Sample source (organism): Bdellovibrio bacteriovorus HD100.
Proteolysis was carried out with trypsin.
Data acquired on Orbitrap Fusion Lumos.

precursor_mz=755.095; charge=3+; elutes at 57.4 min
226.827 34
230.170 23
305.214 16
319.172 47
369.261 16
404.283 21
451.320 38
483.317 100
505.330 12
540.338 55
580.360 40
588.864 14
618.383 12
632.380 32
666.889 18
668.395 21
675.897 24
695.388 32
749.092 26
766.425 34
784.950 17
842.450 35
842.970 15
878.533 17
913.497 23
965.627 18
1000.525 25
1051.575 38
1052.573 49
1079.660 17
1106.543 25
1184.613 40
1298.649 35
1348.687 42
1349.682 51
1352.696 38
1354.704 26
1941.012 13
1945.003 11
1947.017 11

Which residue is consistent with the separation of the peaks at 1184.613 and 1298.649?
The interval measures 114.036 and matches asparagine (N), residue mass 114.043.

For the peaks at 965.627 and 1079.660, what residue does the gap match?
Between the peaks lies a gap of 114.033, matching asparagine (N), for which the residue mass is 114.043.

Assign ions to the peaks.
y1 +K[TMTpro] = 451.320; y2 +E = 580.360; y3 +D = 695.388; y4 +A = 766.425; y5 +F = 913.497; y6 +S = 1000.525; y8 +PS = 1184.613; y9 +N = 1298.649; b1^2+ +[TMTpro]-K[TMTpro] = 369.261; b3 +ID = 965.627; b3^2+ = 483.317; b4 +N = 1079.660; b4^2+ = 540.338; b5^2+ +P = 588.864; b6^2+ +S = 632.380; b7^2+ +S = 675.897; b9^2+ +FA = 784.950; b7-H2O^2+ = 666.889; precursor-H2O^3+ = 749.092; whole tag = 305.214

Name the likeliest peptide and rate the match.
- [TMTpro]-K[TMTpro]IDNPSSFADEK[TMTpro] (99%)

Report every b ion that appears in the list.
b1, b3, b4, b5, b6, b7 and b9.